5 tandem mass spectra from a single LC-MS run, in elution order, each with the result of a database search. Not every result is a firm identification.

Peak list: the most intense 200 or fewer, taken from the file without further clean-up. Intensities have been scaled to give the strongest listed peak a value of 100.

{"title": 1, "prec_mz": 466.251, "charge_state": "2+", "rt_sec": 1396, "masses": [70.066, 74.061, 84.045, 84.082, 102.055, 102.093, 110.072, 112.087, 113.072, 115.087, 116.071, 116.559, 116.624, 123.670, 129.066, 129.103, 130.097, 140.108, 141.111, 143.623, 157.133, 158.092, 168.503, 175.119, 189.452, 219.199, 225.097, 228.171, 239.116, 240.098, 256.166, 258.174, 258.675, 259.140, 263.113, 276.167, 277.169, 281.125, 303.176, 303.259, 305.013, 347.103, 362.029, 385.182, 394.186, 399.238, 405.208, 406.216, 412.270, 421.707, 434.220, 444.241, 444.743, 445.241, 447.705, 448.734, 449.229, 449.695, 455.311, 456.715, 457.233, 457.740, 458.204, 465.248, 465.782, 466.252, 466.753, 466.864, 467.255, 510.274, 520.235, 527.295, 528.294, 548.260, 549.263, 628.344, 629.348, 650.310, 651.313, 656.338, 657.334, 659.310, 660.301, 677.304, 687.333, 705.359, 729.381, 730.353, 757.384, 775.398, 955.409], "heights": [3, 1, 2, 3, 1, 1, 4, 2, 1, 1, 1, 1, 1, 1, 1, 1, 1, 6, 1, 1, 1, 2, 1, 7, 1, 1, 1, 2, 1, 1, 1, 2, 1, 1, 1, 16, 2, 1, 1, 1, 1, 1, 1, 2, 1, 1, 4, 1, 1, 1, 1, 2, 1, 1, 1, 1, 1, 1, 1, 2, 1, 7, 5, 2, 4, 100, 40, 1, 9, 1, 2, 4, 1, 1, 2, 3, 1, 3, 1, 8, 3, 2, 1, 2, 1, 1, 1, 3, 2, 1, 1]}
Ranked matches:
1) K(prop)ARDETR, 0.85
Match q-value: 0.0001
Source protein: Melanoma-associated antigen B2 (MAGEB2, O15479)
Residues: 17-23
Order not shown by the fragments: K1-A2
Assignments: {"175.119": "y1+", "276.167": "y2+", "405.208": "y3+", "520.235": "y4+", "256.166": "b2+", "412.270": "b3+", "527.295": "b4+", "656.338": "b5+", "757.384": "b6+", "158.092": "y1-NH3+", "259.140": "y2-NH3+", "659.310": "y5-NH3+", "730.353": "y6-NH3+", "510.274": "b4-NH3+", "157.133": "a1+", "228.171": "a2+", "628.344": "a5+", "457.740": "p-NH3++", "466.252": "p++", "74.061": "immonium T", "84.045": "immonium E-H2O", "102.055": "immonium E", "112.087": "immonium R-NH3", "277.169": "y2+ M+1", "466.753": "p++ M+1", "467.255": "p++ M+2", "528.294": "b4+ M+1", "629.348": "a5+ M+1"}

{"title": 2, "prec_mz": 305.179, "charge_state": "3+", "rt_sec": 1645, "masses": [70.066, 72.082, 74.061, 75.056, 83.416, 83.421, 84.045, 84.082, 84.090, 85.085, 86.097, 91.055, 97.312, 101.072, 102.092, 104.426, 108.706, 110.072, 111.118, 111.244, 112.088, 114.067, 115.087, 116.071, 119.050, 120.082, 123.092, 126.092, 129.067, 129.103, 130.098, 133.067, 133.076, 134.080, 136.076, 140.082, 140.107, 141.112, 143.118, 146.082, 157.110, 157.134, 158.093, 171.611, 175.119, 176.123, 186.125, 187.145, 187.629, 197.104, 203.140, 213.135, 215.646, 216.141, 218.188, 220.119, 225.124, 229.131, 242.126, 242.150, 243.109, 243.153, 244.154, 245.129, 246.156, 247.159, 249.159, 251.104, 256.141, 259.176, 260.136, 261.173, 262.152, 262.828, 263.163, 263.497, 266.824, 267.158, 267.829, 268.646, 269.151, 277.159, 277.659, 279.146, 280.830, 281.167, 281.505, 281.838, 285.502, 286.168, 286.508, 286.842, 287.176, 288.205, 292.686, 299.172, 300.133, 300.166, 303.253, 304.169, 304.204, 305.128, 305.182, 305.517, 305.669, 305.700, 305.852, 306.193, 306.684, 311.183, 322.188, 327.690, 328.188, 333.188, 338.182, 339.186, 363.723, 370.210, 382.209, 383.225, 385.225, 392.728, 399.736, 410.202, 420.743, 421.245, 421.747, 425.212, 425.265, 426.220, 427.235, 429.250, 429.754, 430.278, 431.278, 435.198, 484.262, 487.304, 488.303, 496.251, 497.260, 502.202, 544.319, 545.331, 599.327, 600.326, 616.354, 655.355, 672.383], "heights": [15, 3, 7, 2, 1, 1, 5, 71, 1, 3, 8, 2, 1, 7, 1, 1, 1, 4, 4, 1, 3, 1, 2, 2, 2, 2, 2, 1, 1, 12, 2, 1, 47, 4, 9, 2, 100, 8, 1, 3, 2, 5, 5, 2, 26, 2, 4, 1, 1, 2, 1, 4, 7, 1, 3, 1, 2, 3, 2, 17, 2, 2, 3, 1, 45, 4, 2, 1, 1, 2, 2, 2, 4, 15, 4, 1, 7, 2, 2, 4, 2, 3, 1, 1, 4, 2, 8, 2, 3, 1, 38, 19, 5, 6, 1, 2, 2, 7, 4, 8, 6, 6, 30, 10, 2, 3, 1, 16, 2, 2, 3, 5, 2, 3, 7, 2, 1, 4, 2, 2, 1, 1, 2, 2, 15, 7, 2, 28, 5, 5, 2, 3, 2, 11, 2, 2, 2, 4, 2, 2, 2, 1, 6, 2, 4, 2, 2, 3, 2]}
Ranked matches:
1) GK(prop)QGGK(prop)AR, 0.85
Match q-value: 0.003
Order not shown by the fragments: G1-K2
Assignments: {"175.119": "y1+", "246.156": "y2+", "430.278": "y3+", "215.646": "y3++", "487.304": "y4+", "244.154": "y4++", "544.319": "y5+", "672.383": "y6+", "242.150": "b2+", "370.210": "b3+", "427.235": "b4+", "157.110": "y1-H2O+", "158.093": "y1-NH3+", "229.131": "y2-NH3+", "655.355": "y6-NH3+", "225.124": "b2-NH3+", "410.202": "b4-NH3+", "299.172": "p-H2O+++", "305.182": "p+++", "243.109": "QGG internal", "84.045": "immonium Q-NH3", "101.072": "immonium Q", "112.088": "immonium R-NH3", "176.123": "y1+ M+1", "243.153": "b2+ M+1", "247.159": "y2+ M+1", "305.517": "p+++ M+1", "305.852": "p+++ M+2", "431.278": "y3+ M+1", "488.303": "y4+ M+1"}

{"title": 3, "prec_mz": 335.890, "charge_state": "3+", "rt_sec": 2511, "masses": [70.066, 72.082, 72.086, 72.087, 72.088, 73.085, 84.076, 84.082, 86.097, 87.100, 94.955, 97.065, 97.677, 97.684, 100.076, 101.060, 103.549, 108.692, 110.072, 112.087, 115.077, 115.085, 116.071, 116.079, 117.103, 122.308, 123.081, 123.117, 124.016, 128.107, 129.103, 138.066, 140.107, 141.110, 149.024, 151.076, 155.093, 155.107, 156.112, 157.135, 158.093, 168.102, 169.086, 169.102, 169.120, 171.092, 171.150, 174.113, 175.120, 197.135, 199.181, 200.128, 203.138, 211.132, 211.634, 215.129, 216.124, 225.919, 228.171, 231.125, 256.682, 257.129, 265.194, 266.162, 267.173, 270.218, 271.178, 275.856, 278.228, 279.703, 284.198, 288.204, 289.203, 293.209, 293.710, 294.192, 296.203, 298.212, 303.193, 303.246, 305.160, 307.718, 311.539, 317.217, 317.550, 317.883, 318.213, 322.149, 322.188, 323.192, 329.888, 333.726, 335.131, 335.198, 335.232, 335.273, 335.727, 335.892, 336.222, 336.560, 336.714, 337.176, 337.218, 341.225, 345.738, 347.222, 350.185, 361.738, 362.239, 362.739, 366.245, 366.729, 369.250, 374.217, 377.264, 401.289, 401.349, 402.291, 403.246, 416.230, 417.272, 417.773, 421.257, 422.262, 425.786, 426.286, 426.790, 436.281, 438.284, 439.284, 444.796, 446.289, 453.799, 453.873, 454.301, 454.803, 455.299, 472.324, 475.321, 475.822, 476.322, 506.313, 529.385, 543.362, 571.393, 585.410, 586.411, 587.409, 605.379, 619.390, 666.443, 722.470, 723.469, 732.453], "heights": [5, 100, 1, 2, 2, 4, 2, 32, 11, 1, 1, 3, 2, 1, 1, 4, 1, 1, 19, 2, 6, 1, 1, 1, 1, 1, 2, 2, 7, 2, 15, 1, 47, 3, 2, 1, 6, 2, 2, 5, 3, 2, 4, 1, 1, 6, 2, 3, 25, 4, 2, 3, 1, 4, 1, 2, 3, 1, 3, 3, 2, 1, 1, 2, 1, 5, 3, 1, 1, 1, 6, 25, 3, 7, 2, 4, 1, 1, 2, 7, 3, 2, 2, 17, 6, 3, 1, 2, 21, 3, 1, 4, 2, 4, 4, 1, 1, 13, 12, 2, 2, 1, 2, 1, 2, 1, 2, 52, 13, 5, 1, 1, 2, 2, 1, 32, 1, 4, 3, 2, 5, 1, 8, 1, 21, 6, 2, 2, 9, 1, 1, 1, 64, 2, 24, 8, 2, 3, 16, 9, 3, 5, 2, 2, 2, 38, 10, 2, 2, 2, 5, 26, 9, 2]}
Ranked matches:
1) VK(prop)HK(prop)LLR, 0.90
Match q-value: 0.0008
Source protein: Succinate--CoA ligase [ADP/GDP-forming] subunit alpha, mitochondrial (SUCLG1, P53597)
Residues: 155-161
Order not shown by the fragments: none
Assignments: {"175.120": "y1+", "288.204": "y2+", "401.289": "y3+", "585.410": "y4+", "293.209": "y4++", "722.470": "y5+", "361.738": "y5++", "453.799": "y6++", "284.198": "b2+", "421.257": "b3+", "211.132": "b3++", "605.379": "b4+", "303.193": "b4++", "158.093": "y1-NH3+", "271.178": "y2-NH3+", "267.173": "b2-NH3+", "403.246": "b3-H2O+", "329.888": "p-H2O+++", "335.892": "p+++", "270.218": "K(prop)L-CO internal", "294.192": "K(prop)H-CO internal", "298.212": "K(prop)L internal", "322.188": "K(prop)H internal", "506.313": "K(prop)HK(prop) internal", "619.390": "K(prop)HK(prop)L internal", "72.082": "immonium V", "86.097": "immonium L/I", "110.072": "immonium H", "112.087": "immonium R-NH3", "87.100": "immonium L/I M+1", "211.634": "b3++ M+1", "293.710": "y4++ M+1", "323.192": "K(prop)H internal M+1", "362.239": "y5++ M+1", "362.739": "y5++ M+2", "402.291": "y3+ M+1", "422.262": "b3+ M+1", "454.301": "y6++ M+1", "454.803": "y6++ M+2", "586.411": "y4+ M+1", "587.409": "y4+ M+2", "723.469": "y5+ M+1"}

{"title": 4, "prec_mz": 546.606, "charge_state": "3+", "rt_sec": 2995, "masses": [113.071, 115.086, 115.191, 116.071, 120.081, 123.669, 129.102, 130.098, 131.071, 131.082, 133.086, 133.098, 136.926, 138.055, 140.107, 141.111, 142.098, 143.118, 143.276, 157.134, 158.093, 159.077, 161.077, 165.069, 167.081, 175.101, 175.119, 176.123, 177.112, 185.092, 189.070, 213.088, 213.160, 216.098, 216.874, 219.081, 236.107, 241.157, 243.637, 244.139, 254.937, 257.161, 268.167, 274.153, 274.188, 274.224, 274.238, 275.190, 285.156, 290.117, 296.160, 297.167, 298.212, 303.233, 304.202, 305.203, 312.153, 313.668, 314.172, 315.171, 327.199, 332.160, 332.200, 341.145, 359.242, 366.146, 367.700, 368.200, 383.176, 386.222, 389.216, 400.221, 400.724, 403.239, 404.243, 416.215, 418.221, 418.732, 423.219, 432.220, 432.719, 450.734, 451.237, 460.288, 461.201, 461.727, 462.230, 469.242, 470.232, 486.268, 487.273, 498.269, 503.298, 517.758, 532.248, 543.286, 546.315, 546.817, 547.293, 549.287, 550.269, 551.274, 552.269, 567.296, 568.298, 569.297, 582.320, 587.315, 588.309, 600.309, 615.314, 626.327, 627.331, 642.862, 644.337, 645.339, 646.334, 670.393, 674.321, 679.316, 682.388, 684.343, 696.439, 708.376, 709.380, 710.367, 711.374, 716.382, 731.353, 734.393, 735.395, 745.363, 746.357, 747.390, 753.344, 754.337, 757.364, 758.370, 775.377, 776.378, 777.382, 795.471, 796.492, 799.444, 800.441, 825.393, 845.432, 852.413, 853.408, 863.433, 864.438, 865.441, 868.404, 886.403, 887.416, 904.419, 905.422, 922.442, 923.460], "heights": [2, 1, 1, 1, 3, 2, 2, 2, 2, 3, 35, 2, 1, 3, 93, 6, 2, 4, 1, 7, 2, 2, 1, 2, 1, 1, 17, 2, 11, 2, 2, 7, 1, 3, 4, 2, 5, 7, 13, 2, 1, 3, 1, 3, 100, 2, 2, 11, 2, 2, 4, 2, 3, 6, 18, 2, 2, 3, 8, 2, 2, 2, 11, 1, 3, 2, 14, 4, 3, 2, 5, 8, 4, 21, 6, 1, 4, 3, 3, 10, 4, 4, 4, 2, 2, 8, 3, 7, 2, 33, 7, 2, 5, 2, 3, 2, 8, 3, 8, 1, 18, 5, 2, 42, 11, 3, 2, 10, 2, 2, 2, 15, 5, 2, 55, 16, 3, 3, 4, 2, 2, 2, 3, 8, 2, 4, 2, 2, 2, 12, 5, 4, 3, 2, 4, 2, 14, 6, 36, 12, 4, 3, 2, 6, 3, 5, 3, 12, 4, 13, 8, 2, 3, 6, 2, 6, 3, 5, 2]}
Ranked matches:
1) K(prop)FAM(ox)K(prop)EMGTPDVR, 0.65
2) (prop)-KFAM(ox)K(prop)EMGTPDVR, 0.20
The peaks do not settle the modification site.
Source protein: Large ribosomal subunit protein eL31 (RPL31, P62899)
Residues: 51-63
Assignments (first sequence): {"175.119": "y1+", "274.188": "y2+", "389.216": "y3+", "486.268": "y4+", "243.637": "y4++", "587.315": "y5+", "644.337": "y6+", "775.377": "y7+", "904.419": "y8+", "332.200": "b2+", "403.239": "b3+", "550.269": "b4+", "734.393": "b5+", "367.700": "b5++", "863.433": "b6+", "432.220": "b6++", "158.093": "y1-NH3+", "257.161": "y2-NH3+", "469.242": "y4-NH3+", "285.156": "y5-H2O++", "626.327": "y6-H2O+", "313.668": "y6-H2O++", "757.364": "y7-H2O+", "886.403": "y8-H2O+", "315.171": "b2-NH3+", "670.393": "b5-CH4SO+", "716.382": "b5-H2O+", "845.432": "b6-H2O+", "423.219": "b6-H2O++", "157.134": "a1+", "304.202": "a2+", "131.082": "GT-CO internal", "159.077": "GT internal", "185.092": "PD-CO internal", "189.070": "MG internal", "213.088": "PD internal", "219.081": "AM(ox) internal", "290.117": "MGT internal", "296.160": "K(prop)E-H2O internal", "312.153": "PDV internal", "314.172": "K(prop)E internal", "366.146": "FAM(ox) internal", "532.248": "AM(ox)K(prop)E internal", "120.081": "immonium F", "176.123": "y1+ M+1", "244.139": "y4++ M+1", "275.190": "y2+ M+1", "305.203": "a2+ M+1", "368.200": "b5++ M+1", "404.243": "b3+ M+1", "432.719": "b6++ M+1", "487.273": "y4+ M+1", "551.274": "b4+ M+1", "627.331": "y6-H2O+ M+1", "645.339": "y6+ M+1", "735.395": "b5+ M+1", "758.370": "y7-H2O+ M+1", "776.378": "y7+ M+1", "777.382": "y7+ M+2", "864.438": "b6+ M+1", "865.441": "b6+ M+2", "905.422": "y8+ M+1"}

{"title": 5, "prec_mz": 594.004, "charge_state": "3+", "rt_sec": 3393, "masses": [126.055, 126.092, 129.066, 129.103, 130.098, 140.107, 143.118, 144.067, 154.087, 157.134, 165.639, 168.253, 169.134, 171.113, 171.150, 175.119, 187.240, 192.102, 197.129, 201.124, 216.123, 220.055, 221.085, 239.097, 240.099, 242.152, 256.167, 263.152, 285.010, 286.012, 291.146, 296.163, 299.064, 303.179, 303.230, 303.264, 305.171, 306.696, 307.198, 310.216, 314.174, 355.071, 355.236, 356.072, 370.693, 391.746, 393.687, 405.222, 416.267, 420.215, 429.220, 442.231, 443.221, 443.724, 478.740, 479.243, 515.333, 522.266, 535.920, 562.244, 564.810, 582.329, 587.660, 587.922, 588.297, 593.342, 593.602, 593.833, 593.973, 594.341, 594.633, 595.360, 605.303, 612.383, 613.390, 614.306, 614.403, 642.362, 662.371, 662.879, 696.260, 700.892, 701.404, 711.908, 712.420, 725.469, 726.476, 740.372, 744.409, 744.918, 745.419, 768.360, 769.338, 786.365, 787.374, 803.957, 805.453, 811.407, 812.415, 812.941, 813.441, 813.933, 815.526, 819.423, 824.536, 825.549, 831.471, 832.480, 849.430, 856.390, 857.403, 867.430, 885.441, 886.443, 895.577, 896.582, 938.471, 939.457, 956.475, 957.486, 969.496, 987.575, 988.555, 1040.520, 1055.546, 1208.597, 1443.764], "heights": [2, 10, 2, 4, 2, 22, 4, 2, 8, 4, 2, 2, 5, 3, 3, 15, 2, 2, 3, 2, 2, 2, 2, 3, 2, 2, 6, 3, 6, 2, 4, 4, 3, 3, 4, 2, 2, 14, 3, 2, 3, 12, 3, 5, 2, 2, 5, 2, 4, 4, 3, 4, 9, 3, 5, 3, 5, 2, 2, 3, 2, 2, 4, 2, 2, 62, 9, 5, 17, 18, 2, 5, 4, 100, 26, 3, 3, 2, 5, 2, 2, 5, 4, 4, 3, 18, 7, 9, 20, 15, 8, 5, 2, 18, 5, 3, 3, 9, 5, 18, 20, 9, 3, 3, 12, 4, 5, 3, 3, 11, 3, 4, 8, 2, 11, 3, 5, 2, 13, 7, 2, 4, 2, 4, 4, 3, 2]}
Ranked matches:
1) (prop)-KEQTADGVAVIPVLQR, 0.60
2) K(prop)EQTADGVAVIPVLQR, 0.10
The peaks do not settle the modification site.
Assignments (first sequence): {"175.119": "y1+", "303.179": "y2+", "416.267": "y3+", "515.333": "y4+", "612.383": "y5+", "306.696": "y5++", "725.469": "y6+", "824.536": "y7+", "895.577": "y8+", "314.174": "b2+", "442.231": "b3+", "786.365": "b7+", "393.687": "b7++", "885.441": "b8+", "443.221": "b8++", "956.475": "b9+", "478.740": "b9++", "1055.546": "b10+", "296.163": "b2-H2O+", "768.360": "b7-H2O+", "769.338": "b7-NH3+", "867.430": "b8-H2O+", "938.471": "b9-H2O+", "939.457": "b9-NH3+", "157.134": "a1+", "143.118": "VA-CO internal", "169.134": "PV-CO internal", "171.113": "VA internal", "197.129": "PV internal", "242.152": "LQ internal", "310.216": "VIP internal", "307.198": "y5++ M+1", "443.724": "b8++ M+1", "479.243": "b9++ M+1", "613.390": "y5+ M+1", "726.476": "y6+ M+1", "787.374": "b7+ M+1", "886.443": "b8+ M+1", "896.582": "y8+ M+1", "957.486": "b9+ M+1"}

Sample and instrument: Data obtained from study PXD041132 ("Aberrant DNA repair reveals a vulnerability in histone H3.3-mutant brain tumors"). The sample analysed here came from Homo sapiens. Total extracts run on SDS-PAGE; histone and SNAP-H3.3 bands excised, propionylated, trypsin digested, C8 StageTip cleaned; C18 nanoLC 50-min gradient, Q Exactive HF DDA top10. Experimental condition: strain: U2OS; material: cells (histone gel bands from total extract). Peptides were produced with trypsin as the protease. MS/MS on Q Exactive HF, fragmentation by HCD.